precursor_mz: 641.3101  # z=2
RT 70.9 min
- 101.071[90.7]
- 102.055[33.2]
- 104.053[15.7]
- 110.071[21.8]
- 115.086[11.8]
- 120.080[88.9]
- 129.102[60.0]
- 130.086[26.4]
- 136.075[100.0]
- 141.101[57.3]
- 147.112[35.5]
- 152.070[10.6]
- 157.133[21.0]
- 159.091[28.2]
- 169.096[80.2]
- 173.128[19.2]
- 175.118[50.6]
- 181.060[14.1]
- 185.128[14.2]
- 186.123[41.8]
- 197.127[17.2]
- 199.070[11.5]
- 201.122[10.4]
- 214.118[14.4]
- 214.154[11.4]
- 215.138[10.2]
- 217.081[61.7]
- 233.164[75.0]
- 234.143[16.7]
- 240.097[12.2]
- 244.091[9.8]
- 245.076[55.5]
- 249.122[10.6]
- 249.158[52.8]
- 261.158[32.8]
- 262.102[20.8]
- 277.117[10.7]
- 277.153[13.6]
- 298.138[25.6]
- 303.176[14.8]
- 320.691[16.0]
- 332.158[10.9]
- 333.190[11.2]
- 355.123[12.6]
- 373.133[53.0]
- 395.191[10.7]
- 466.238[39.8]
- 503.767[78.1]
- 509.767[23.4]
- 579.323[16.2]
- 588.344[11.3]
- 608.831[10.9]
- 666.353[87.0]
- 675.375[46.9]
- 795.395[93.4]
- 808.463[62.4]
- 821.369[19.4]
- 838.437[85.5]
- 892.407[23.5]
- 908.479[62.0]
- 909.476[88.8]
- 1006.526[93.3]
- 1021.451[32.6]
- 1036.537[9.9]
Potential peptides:
1) LFEASSANEWK, 0.90
Precursor error: +1.5 ppm
Intensity explained: 20%
Cleavages seen: 5 of 10
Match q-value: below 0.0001
Protein's organism: Sparus aurata
Observed mass: 1280.606 Da
Order taken from the database: L1-F2, S5-E9
Annotated peaks:
imm. F	120.08
a2	233.16
y1-H2O	129.10
y1	147.11
imm. E	102.06
b2	261.16
y9	1021.45
imm. W	159.09
y1-NH3	130.09
y8	892.41
y7	821.37
y2	333.19
Probably mixed in: DEQLESLYQR (2+, m/z 640.81): y1 175.12, b2 245.08, y2 303.18, b3 373.13, y3 466.24, y4 579.32, y5 666.35, y6 795.40, y7 908.48, y8 1036.54

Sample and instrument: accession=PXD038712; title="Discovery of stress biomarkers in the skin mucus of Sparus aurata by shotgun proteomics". The sample analysed here came from Sparus aurata. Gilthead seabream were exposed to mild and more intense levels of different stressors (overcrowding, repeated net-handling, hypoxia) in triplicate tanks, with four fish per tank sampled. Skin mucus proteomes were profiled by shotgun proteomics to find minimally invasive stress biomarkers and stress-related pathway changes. Sample details: material: skin mucus; treatment: hypoxia. The peptides result from digestion with trypsin. MS instrument: Q Exactive.